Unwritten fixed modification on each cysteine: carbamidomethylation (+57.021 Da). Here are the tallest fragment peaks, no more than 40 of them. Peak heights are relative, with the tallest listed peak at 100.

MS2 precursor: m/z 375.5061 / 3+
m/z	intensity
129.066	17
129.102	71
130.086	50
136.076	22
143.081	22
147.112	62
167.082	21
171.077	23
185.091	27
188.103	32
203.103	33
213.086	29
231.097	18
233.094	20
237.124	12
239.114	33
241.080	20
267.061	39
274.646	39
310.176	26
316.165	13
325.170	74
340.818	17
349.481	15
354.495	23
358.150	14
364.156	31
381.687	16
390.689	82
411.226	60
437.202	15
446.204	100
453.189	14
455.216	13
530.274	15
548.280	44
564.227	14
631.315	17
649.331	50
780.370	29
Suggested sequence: NTEMTHTYK
Conf.: 0.99
Mods: none; Error: -0.3 ppm; Backbone bonds with an ion: 7 of 8; Protein match: SAHS6 (RvY_02421-1, A0A1D1UJP0); Position in protein: 136-144; Organism: Ramazzottius varieornatus; Precursor neutral mass: 1123.496 Da; Order not fixed by the main ion series: N1-T2
Fragment annotation:
  147.11 y1
  310.18 y2
  411.23 y3
  548.28 y4
  274.65 y4(2+)
  649.33 y5
  325.17 y5(2+)
  780.37 y6
  390.69 y6(2+)
  455.22 y7(2+)
  129.10 y1-18
  130.09 y1-17
  530.27 y4-18
  631.32 y5-18
  316.17 y5-18(2+)
  381.69 y6-18(2+)
  446.20 y7-18(2+)
  188.10 a2
  203.10 int. TE-28
  213.09 int. TE-18
  231.10 int. TE
  233.09 int. MT
  239.11 int. TH
  136.08 imm Y

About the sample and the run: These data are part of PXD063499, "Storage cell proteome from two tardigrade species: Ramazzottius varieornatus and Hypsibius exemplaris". The study's record names Ramazzottius varieornatus and Hypsibius exemplaris. Recorded for this sample: material: storage cells; treatment: starved 48 h. enzyme=trypsin. Acquired on Orbitrap Exploris 480 with HCD.